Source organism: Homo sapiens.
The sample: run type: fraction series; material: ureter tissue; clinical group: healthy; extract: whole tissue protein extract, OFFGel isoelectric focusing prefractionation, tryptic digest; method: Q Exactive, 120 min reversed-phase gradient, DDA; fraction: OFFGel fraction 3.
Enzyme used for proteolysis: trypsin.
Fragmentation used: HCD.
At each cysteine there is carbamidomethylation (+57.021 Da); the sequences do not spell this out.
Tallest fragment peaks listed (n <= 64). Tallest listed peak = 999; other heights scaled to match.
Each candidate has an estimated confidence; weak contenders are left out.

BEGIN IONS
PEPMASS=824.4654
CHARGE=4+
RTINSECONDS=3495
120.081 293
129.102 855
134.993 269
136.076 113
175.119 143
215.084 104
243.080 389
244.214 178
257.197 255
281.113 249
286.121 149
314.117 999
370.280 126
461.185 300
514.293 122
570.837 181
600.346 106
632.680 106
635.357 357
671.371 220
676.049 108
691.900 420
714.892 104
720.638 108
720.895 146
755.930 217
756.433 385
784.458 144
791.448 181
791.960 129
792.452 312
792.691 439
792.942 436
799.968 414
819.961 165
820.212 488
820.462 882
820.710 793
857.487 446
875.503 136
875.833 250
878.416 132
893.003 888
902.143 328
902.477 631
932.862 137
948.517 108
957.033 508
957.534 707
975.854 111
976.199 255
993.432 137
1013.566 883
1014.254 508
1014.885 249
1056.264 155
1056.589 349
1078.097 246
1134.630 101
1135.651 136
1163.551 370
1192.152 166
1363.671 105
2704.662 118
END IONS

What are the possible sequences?
KKLEGDLKDLELQADSAIKGREEAIKQLR, probability 0.99

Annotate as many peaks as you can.
175.119 -> y1, 600.346 -> y10 2+, 799.968 -> y14 2+, 857.487 -> y15 2+, 893.003 -> y16 2+, 957.033 -> y17 2+, 1013.566 -> y18 2+, 676.049 -> y18 3+, 1078.097 -> y19 2+, 1134.630 -> y20 2+, 1192.152 -> y21 2+, 875.503 -> y23 3+, 975.854 -> y26 3+, 1056.264 -> y28 3+, 257.197 -> b2, 129.102 -> b2 2+, 370.280 -> b3, 671.371 -> b6, 784.458 -> b7, 514.293 -> b9 2+, 570.837 -> b10 2+, 635.357 -> b11 2+, 691.900 -> b12 2+, 755.930 -> b13 2+, 791.448 -> b14 2+, 948.517 -> y17-NH3 2+, 819.961 -> prec-H2O 4+, 820.212 -> prec-NH3 4+, 756.433 -> b13 2+ 13C, 820.462 -> prec-NH3 4+ 13C, 820.710 -> prec-NH3 4+ 13C2, 875.833 -> y23 3+ 13C, 957.534 -> y17 2+ 13C, 1056.589 -> y28 3+ 13C